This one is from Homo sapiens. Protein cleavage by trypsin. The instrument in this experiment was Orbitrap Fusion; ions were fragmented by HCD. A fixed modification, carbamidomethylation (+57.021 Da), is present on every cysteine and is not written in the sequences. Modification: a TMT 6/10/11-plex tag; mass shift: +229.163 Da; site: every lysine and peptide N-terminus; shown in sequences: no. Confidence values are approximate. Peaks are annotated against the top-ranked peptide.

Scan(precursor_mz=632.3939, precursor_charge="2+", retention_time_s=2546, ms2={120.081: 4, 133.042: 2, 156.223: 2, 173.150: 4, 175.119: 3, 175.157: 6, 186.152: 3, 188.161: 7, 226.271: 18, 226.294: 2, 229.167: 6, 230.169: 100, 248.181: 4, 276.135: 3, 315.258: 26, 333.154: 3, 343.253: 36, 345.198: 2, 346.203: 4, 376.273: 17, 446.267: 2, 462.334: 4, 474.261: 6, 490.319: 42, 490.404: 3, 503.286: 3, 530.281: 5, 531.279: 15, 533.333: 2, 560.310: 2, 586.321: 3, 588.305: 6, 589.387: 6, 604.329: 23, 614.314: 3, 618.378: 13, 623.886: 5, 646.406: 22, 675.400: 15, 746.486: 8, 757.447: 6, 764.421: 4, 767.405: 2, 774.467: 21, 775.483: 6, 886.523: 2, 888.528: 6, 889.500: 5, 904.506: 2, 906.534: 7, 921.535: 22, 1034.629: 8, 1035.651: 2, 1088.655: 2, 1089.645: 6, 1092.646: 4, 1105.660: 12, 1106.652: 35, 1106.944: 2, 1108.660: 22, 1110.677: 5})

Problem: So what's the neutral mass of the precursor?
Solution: Taking the proton mass 1.00728 off the m/z and then multiplying by 2 gives 1262.773 Da.

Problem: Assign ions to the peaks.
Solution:
376.273  y1+
589.387  y3+
646.406  y4+
921.535  y6+
343.253  b1+
490.319  b2+
618.378  b3+
675.400  b4+
774.467  b5+
904.506  y6-NH3+
757.447  b5-NH3+
315.258  a1+
623.886  parent-NH3++
333.154  int. FQG
120.081  imm(F)
230.169  tag ion

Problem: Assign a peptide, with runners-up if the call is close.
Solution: LFQGVNK (prob. 0.99)

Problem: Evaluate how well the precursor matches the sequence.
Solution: Using the theoretical m/z of 632.3949, one obtains an error of -1.6 ppm.